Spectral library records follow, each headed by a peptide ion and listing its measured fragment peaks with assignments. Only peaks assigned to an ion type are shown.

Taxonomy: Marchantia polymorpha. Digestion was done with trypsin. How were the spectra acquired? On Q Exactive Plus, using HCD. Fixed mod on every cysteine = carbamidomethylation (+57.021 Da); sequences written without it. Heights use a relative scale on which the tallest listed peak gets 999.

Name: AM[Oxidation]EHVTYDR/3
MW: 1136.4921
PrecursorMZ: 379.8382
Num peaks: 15
102.055 245 imm(E)
110.072 749 imm(H)
112.087 168 imm(R-NH3)
136.076 364 imm(Y)
155.082 228 b2-CH4SO
158.092 163 y1-NH3
175.119 965 y1
290.145 184 y2
395.696 373 y6++
421.182 259 b4-CH4SO
453.209 512 y3
501.737 166 y8-CH4SO++
533.735 335 y8++
554.257 999 y4
653.324 491 y5
Certainty: 98%

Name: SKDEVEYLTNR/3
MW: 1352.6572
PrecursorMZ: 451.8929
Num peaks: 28
102.055 271 imm(E)
136.076 999 imm(Y)
158.092 55 y1-NH3
166.086 147 b3++
175.119 314 y1
215.138 48 internal LT
216.134 58 b2
245.076 98 internal DE
272.134 82 y2-NH3
289.161 140 y2
331.161 66 b3
344.145 61 internal DEV
373.182 71 y3-NH3
390.209 809 y3
442.190 58 b4-H2O
460.199 109 b4
473.190 40 internal DEVE
485.282 54 y4-H2O
503.293 459 y4
541.260 48 b5-H2O
559.269 131 b5
648.345 45 y5-H2O
666.356 399 y5
670.300 48 b6-H2O
688.314 127 b6
777.384 61 y6-H2O
795.390 78 y6
851.369 73 b7
Certainty: 98%

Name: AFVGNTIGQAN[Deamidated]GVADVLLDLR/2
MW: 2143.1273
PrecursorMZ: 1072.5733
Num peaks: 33
101.072 39 imm(Q)
120.081 93 imm(F)
175.118 173 y1
191.117 117 a2
215.138 52 internal TI
216.098 59 internal NT
219.113 243 b2
255.107 70 internal GNT-H2O
271.138 59 internal VGN
273.118 97 internal GNT
288.203 746 y2
318.180 86 b3
375.201 53 b4
403.229 172 y3
516.313 102 y4
572.281 135 b6-H2O
573.267 134 b6-NH3
590.292 123 b6
629.396 143 y5
685.363 103 b7-H2O
686.353 153 b7-NH3
728.467 215 y6
843.496 75 y7
914.532 187 y8
942.471 69 b10-NH3
959.495 53 b10
1064.051 40 p-NH3++
1070.618 321 y10
1185.647 530 y11
1256.678 530 y12
1367.704 63 y13-NH3
1441.760 999 y14
1655.881 85 y16
Certainty: 99%